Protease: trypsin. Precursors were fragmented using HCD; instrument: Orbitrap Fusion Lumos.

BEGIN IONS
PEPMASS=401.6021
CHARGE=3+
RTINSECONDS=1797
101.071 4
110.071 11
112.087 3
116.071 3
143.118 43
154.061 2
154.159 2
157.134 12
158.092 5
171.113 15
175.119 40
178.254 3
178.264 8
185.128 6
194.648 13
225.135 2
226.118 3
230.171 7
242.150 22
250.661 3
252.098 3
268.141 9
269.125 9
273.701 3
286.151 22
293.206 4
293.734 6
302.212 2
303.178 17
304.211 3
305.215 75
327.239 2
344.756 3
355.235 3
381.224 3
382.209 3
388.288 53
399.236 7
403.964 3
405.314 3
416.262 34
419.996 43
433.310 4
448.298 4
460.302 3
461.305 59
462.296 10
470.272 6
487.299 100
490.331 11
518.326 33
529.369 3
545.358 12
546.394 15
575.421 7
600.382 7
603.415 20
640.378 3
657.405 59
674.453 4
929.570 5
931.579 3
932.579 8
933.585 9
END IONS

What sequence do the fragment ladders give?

The precursor's neutral mass is 1201.784 Da, given m/z 401.6021 and charge 3+.

The y-ion series, read from the C-terminus, with a start of 19.018 (water plus a proton):
y1 175.119: +156.101 = R
y2 303.178: +128.059 = Q
y3 416.262: +113.084 = L/I
y4 487.299: +71.037 = A
y5 600.382: +113.083 = L/I
y6 657.405: +57.023 = G
Last y -> MH+ (whole peptide): 545.39 = a gap consistent with K(+304.21) + L/I

b series, N-terminal residue first, counted from a proton (1.007):
b2 546.394: +545.387 = a gap consistent with K(+304.21) + L/I
b3 603.415: +57.021 = G

Result: [545.387 Da]GLALQR, incomplete where a mass is shown. Any L could be I.

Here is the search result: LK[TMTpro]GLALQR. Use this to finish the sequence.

545.387: LK[TMTpro], 545.386 by calculation
Peptide mass: 1201.783 Da (calculated).

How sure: secure, 99%
Assigned peaks:
* 487.299 = y4
* 305.215 = intact tag
* 657.405 = y6
* 143.118 = internal GL-CO
* 175.119 = y1
* 416.262 = y3
* 286.151 = y2-NH3
* 242.150 = internal LQ
* 603.415 = b3
* 303.178 = y2
* 546.394 = b2
* 171.113 = internal GL
* 157.134 = internal LA-CO
* 545.358 = y7^2
* 490.331 = internal K[TMTpro]G
* 399.236 = y3-NH3
* 575.421 = a3
* 600.382 = y5
* 185.128 = internal LA
* 470.272 = y4-NH3
* 158.092 = y1-NH3
* 101.071 = immonium Q
* 674.453 = internal K[TMTpro]GLA
* 293.206 = b3-H2O^2
* 529.369 = b2-NH3
* 640.378 = y6-NH3
* 273.701 = b2^2
* 112.087 = immonium R-NH3
* 355.235 = internal GLAL
* 302.212 = b3^2